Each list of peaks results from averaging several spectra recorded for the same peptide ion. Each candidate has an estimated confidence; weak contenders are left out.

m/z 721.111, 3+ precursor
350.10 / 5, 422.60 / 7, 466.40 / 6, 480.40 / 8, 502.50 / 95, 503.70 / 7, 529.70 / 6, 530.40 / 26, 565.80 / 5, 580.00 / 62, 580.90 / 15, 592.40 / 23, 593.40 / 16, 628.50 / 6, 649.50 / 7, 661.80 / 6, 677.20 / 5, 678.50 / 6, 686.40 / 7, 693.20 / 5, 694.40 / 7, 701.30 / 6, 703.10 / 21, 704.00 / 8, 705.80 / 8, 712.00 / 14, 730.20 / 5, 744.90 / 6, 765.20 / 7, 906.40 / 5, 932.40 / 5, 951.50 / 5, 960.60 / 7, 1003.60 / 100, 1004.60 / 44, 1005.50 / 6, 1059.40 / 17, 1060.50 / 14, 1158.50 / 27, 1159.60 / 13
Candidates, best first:
#1 LLFPM(+15.99)TLQVVPPPVLVLLR - 60%
Matched peaks: 1003.60 -> y9 | 502.50 -> y9^2+ | 580.00 -> b10^2+ | 1004.60 -> y9 13C | 1158.50 -> b10 | 530.40 -> b9^2+ | 1059.40 -> b9 | 1060.50 -> b9 13C | 1159.60 -> b10 13C | 694.40 -> y6-H2O | 960.60 -> b8 | 701.30 -> b6-H2O | 628.50 -> b11^2+ | 932.40 -> a8 | 906.40 -> y8

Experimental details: The sample analysed here came from Schizosaccharomyces pombe. Fragmentation | CID. Fragment m/z values are accurate only to about 0.5.